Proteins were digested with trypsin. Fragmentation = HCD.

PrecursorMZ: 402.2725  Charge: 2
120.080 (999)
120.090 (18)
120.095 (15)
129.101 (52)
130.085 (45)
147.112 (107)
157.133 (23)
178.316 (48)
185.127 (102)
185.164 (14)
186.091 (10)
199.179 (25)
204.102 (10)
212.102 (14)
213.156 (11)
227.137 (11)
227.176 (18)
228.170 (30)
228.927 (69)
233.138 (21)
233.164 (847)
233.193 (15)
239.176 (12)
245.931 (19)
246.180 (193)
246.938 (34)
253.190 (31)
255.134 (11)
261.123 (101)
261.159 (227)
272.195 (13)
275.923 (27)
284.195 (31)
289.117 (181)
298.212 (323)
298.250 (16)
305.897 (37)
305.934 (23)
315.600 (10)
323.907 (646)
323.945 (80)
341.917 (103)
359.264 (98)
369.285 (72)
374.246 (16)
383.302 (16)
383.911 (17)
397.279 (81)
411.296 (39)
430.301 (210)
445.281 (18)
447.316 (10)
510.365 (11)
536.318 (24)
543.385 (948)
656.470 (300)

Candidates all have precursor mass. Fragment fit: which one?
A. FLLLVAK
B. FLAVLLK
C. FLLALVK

Choice C (FLLALVK). Matched b and y ion counts: 7 for A, 5 for B and 10 for C.

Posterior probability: 99%
Matched peaks:
- 120.08: F immonium
- 543.39: y5
- 233.16: a2
- 298.21: int. LLA
- 656.47: y6
- 261.16: b2
- 430.30: y4
- 246.18: y2
- 147.11: y1
- 185.13: int. LA
- 359.26: y3
- 397.28: int. LALV
- 129.10: y1-H2O
- 130.09: y1-NH3
- 411.30: int. LLAL
- 284.20: int. ALV
- 228.17: y2-H2O
- 199.18: int. LL-CO
- 157.13: int. LA-CO
- 227.18: int. LL
- 445.28: b4
- 374.25: b3
- 272.20: y5++